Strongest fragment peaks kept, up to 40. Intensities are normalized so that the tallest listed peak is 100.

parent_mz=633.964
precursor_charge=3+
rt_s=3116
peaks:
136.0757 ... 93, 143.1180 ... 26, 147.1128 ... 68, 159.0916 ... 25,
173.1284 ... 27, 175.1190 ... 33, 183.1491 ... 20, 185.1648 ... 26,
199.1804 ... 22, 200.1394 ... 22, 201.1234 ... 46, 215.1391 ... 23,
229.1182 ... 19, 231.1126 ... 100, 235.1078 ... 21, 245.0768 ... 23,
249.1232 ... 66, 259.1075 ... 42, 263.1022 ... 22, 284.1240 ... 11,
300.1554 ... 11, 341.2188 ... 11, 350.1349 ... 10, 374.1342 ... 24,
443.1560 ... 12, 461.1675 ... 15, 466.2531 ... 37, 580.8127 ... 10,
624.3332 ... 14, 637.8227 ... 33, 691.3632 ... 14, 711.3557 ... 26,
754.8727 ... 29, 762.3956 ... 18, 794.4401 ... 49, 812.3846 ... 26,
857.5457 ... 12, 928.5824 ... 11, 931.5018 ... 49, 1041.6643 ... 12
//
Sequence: EFDSFDEVHGLYSGGIK [very high, 99%]
Elemental formula: C86H122N20O29 | Monoisotopic mass: 1898.8687 Da | Matched intensity: 61% | Bonds covered: 8 of 16 | Observed mass: 1898.870 Da | Order taken from the database: E1-F2, D6-V8, G10-L11, Y12-I16
Assignments: {"imm Y": 136.08, "y1": 147.11, "a2": 249.12, "y9": 931.50, "y8": 794.44, "internal-EV-CO": 201.12, "b2-H2O": 259.11, "y9^2": 466.25, "y12^2": 637.82, "y14^2": 754.87, "y13^2": 711.36, "y15^2": 812.38, "b3-H2O": 374.13, "internal-DE": 245.08, "internal-FD": 263.10, "internal-SF": 235.11, "internal-EV": 229.12, "b4-H2O": 461.17, "y6": 624.33, "internal-FDS": 350.13}

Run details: Protease: trypsin. Measured on Q Exactive HF.